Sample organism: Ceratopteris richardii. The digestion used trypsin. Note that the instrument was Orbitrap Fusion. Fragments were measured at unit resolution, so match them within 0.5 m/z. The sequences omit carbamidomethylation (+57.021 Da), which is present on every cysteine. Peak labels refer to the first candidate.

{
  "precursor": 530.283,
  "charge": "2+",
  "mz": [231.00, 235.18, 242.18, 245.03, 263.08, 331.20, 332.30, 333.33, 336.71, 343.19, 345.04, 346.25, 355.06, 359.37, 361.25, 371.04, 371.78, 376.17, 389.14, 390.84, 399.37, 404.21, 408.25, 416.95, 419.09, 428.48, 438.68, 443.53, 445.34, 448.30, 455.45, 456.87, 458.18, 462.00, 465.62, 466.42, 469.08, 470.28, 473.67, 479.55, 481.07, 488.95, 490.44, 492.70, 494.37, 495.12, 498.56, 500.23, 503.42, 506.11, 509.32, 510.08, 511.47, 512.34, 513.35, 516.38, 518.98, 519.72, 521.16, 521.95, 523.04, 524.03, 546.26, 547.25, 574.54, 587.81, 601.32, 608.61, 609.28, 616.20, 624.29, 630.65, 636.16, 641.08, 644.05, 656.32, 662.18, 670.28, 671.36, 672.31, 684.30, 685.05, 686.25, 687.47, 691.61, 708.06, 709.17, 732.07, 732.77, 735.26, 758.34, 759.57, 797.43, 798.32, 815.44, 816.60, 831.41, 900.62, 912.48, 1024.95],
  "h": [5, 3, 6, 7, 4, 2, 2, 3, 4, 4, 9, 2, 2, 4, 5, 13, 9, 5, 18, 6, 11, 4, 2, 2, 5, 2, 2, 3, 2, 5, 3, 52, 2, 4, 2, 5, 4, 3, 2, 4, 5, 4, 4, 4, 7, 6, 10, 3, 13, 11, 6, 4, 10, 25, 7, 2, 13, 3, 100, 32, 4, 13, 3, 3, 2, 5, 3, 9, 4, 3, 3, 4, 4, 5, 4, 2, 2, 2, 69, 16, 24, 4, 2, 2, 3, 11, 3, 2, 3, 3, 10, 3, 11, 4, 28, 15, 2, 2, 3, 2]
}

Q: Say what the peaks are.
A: 245.03 = b2; 361.25 = a4; 389.14 = b4; 399.37 = y8-H2O++; 404.21 = y3; 456.87 = y9++; 503.42 = y4; 521.16 = p-H2O++; 656.32 = b7; 671.36 = y6; 672.31 = y6 13C; 758.34 = y7; 797.43 = y8-H2O; 815.44 = y8; 816.60 = y8 13C; 912.48 = y9

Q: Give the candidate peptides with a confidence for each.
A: FPGSPAVQTR
Estimated probability: 99%
Close rivals: none

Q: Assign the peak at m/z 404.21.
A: Peak at m/z 404.21, assigned y3: the last 3 residues (QTR), charge 1+.

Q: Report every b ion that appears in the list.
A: b2, b4 and b7.

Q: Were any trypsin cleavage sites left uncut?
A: There are none.

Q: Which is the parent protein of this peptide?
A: Translation elongation factor EF1B beta/delta subunit guanine nucleotide exchange domain-containing protein (KP509_23G080700, A0A8T2S1M7), residues 79 to 88.